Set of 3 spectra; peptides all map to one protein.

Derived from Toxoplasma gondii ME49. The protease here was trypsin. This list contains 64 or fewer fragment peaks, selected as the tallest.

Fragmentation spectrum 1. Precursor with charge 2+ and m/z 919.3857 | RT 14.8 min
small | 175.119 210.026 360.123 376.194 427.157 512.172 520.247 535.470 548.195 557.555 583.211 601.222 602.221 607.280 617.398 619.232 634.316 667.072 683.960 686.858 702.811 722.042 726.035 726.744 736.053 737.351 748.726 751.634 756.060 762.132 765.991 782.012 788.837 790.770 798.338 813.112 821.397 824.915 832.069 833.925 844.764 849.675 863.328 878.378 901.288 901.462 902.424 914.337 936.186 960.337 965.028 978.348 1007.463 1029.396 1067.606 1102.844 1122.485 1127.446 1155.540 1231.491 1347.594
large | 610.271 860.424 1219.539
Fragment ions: 1219.539 y13 | 860.424 y10 | 610.271 y13++ | 1155.540 y13-CH4SO | 619.232 b8 | 607.280 y7 | 520.247 y6 | 1007.463 y11 | 978.348 b11 | 376.194 y4 | 548.195 b7 | 960.337 b11-H2O | 702.811 y16++ | 360.123 internal PDM(+15.99) | 1231.491 b14 | 1347.594 y15 | 1122.485 y12 | 175.119 y1 | 601.222 b8-H2O | 788.837 y18++
Possible sequences:
- SSSGDGGAPDM(+15.99)PGVSGSGSGR	99%

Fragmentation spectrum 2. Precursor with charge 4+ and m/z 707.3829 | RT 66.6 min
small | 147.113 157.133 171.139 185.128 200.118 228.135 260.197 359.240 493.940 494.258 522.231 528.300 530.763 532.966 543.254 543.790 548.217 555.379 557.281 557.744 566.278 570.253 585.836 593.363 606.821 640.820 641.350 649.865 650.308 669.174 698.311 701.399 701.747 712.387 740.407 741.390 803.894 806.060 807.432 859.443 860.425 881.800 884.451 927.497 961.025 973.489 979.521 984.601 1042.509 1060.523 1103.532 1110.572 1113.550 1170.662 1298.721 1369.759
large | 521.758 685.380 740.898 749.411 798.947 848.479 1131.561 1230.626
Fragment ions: 798.947 y14++ | 749.411 y13++ | 685.380 y12++ | 1131.561 b10 | 848.479 y15++ | 1230.626 b11 | 740.898 y13-NH3++ | 521.758 b9-H2O++ | 649.865 y11++ | 1113.550 b10-H2O | 740.407 y13-H2O++ | 157.133 a2 | 228.135 internal LN | 260.197 y2 | 1170.662 y10 | 530.763 b9++ | 984.601 y8 | 555.379 y5 | 532.966 y14+++ | 557.281 b10-H2O++ | 973.489 b8 | 147.113 y1 | 859.443 b7 | 1369.759 y12 | 1060.523 b9 | 185.128 b2 | 566.278 b10++ | 1042.509 b9-H2O | 1298.721 y11 | 641.350 y11-NH3++ | 585.836 y10++
Possible sequences:
- AILNHYFNSAVVQAQDASWRPVVLK	99%

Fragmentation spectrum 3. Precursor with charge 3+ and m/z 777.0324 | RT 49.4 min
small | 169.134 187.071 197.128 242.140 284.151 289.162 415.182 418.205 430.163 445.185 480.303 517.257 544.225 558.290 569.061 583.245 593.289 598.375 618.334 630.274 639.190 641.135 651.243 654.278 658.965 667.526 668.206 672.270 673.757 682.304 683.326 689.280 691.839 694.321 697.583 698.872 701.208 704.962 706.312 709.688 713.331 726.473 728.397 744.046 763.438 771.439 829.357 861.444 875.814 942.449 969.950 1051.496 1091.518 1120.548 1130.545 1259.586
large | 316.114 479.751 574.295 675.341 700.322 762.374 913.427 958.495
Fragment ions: 762.374 y7 | 958.495 y9 | 316.114 b3 | 574.295 y5 | 479.751 y9++ | 675.341 y6 | 415.182 b4 | 1130.545 y11 | 169.134 internal PV-CO | 829.357 b8 | 861.444 y8 | 544.225 b5 | 187.071 b2 | 942.449 b9 | 694.321 y13++ | 418.205 y3 | 682.304 b7-H2O | 289.162 y2 | 1259.586 y12 | 197.128 internal PV
Possible sequences:
- ADEVEGVEIQEGDPVSTGVENR	99%

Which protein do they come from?
RNA recognition motif 2 protein (TGME49_313910, S8EXT8).

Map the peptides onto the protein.
ADEVEGVEIQEGDPVSTGVENR (314-335), AILNHYFNSAVVQAQDASWRPVVLK (774-798), SSSGDGGAPDMPGVSGSGSGR (824-844).

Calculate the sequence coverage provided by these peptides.
Coverage: 68 of 903 residues, 8%.